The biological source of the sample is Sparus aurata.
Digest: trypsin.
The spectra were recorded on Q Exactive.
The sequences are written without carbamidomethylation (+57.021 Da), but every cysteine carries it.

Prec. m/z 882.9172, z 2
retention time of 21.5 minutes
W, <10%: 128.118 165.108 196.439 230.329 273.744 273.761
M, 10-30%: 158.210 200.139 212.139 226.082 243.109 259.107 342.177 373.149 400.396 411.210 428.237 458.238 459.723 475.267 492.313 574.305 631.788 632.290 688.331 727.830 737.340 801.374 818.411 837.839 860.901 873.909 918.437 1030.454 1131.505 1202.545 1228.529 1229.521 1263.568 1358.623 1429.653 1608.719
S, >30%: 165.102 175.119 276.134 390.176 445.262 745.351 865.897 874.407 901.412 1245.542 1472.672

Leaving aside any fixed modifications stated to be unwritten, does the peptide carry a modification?
No modification to report.

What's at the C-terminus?
That is arginine (R).

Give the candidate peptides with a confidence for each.
FQNINTENTEENRR 99%

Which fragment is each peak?
y_1 = 175.119 | internal QN = 243.109 | b_2-NH3 = 259.107 | b_2 = 276.134 | internal NIN = 342.177 | b_3-NH3 = 373.149 | b_3 = 390.176 | y_3-NH3 = 428.237 | y_3 = 445.262 | y_7++ = 459.723 | y_4 = 574.305 | y_10++ = 631.788 | y_10++ iso1 = 632.290 | y_11++ = 688.331 | y_12++ = 745.351 | parent-H2O++ = 873.909 | parent-NH3++ = 874.407 | y_7-NH3 = 901.412 | y_7 = 918.437 | y_8-NH3 = 1030.454 | y_9-NH3 = 1131.505 | y_10-NH3 = 1245.542 | y_11-NH3 = 1358.623 | y_12-NH3 = 1472.672

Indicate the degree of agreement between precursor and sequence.
The m/z should be 882.9166 in theory, so the error is +0.7 ppm.